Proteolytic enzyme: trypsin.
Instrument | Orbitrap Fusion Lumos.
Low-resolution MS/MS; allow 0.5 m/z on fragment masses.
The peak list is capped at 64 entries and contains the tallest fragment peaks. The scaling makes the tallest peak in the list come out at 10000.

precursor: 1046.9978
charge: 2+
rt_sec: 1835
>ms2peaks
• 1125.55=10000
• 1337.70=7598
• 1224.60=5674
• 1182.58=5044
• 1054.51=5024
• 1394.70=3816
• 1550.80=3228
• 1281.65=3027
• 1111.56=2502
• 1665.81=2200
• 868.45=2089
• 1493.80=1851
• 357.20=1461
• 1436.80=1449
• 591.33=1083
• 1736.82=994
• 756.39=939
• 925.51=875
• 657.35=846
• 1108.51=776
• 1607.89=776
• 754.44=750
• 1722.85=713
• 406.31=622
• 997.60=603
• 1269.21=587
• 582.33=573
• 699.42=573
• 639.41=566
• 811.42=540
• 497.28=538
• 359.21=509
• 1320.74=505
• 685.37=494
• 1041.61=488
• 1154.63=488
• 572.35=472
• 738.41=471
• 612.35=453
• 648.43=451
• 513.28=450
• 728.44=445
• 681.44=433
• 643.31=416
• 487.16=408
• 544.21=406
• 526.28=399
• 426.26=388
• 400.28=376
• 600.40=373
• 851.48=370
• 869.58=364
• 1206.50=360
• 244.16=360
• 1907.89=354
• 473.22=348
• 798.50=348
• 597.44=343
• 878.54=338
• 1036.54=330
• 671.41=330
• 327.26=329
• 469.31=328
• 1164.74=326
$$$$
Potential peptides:
- ALD[+57.0215]ADGGVLVAGENYGQGSSR [more likely than not, 65%]
- [+57.0215]-ALDADGGVLVAGENYGQGSSR [less likely, 5%]
- other [less likely, 30%]
Precursor neutral mass: 2091.981 Da
Annotated peaks under the best match: {"y(2)-H2O": 244.16, "b(3)": 357.20, "a(4)": 400.28, "y(4)": 406.31, "b(5)-NH3": 526.28, "a(6)": 572.35, "b(6)-H2O": 582.33, "y(6)": 591.33, "b(6)": 600.40, "b(7)-H2O": 639.41, "b(7)": 657.35, "a(8)": 728.44, "b(8)-H2O": 738.41, "y(7)": 754.44, "b(8)": 756.39, "y(8)": 868.45, "y(9)": 997.60, "y(10)-H2O": 1036.54, "y(10)": 1054.51, "y(11)-NH3": 1108.51, "y(11)": 1125.55, "y(12)": 1224.60, "y(13)-NH3": 1320.74, "y(13)": 1337.70, "y(14)": 1436.80, "y(15)": 1493.80, "y(16)": 1550.80, "y(17)": 1665.81, "y(18)": 1736.82}